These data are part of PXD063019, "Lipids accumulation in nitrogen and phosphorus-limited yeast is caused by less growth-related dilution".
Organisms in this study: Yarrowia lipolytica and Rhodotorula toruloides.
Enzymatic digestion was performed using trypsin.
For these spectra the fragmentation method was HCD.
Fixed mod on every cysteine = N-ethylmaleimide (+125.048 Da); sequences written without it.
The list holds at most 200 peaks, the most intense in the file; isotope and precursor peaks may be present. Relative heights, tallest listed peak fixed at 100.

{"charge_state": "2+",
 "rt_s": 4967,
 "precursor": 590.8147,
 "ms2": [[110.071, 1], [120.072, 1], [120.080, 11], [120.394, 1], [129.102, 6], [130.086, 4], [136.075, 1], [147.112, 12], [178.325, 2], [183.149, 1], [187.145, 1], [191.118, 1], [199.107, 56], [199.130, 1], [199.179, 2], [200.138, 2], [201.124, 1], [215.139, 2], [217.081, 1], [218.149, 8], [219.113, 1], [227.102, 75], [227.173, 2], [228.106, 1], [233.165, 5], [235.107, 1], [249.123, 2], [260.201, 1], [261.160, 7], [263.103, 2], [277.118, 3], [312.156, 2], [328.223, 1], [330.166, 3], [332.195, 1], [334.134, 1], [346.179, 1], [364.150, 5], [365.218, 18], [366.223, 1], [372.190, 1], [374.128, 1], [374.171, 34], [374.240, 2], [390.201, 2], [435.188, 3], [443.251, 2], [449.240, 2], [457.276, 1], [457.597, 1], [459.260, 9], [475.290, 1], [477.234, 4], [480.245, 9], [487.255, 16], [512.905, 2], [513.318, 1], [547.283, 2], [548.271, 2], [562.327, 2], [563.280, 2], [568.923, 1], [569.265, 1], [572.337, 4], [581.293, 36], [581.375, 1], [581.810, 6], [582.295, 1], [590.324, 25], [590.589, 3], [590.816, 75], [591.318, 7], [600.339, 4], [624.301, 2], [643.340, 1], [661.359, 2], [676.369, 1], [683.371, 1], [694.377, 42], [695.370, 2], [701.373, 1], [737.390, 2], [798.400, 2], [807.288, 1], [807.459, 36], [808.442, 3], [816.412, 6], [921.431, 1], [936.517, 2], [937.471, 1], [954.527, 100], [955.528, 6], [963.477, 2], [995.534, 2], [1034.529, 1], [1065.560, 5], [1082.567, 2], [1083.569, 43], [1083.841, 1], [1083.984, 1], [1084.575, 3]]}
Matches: {"PEFLITDFAK": "99%"}
Elemental formula: C57H85N11O16
Monoisotopic mass: 1179.6176 Da
Mass error: -2.3 ppm
Share of listed intensity explained: 89%
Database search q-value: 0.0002
Residues the ladder does not order: none
What each peak is:
  120.080 immonium F
  129.102 y1-18
  130.086 y1-17
  147.112 y1
  187.145 int IT-28
  191.118 int FA-28
  199.107 a2
  199.179 int LI-28
  200.138 y2-18
  201.124 y2-17
  215.139 int IT
  217.081 int TD
  218.149 y2
  219.113 int FA
  227.102 b2
  227.173 int LI
  228.106 b2 M+1
  233.165 int FL-28
  235.107 int DF-28
  249.123 int EF-28
  261.160 int FL
  263.103 int DF
  277.118 int EF
  312.156 int ITD-18
  328.223 int LIT
  330.166 int ITD
  346.179 a3
  364.150 int TDF
  365.218 y3
  366.223 y3 M+1
  372.190 int EFL-18
  374.171 b3
  390.201 int EFL
  435.188 int TDFA
  443.251 int LITD
  459.260 a4
  475.290 int FLIT
  477.234 int ITDF
  480.245 y4
  487.255 b4
  563.280 y5-18
  581.293 y5
  581.810 prec-18^2+
  582.295 y5 M+1
  590.816 prec^2+
  591.318 prec^2+ M+1
  600.339 b5
  676.369 y6-18
  683.371 b6-18
  694.377 y6
  798.400 b7-18
  807.459 y7
  816.412 b7
  936.517 y8-18
  954.527 y8
  955.528 y8 M+1
  963.477 b8
  1065.560 y9-18
  1083.569 y9
  1084.575 y9 M+1